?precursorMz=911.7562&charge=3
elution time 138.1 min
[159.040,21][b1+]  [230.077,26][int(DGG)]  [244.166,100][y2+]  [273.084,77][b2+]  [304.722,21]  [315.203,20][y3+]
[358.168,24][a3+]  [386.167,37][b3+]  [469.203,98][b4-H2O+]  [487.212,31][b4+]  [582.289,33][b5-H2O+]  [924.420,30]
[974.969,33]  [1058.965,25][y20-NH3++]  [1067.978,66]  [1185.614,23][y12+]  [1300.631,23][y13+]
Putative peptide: (carb)-DNLTLWTSDTNEDGGDEIKEAAAPK
Certainty: toss-up
Also possible: none found
Precursor neutral mass: 2732.247 Da

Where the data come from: Cleaved with trypsin. Instrument used: Q Exactive.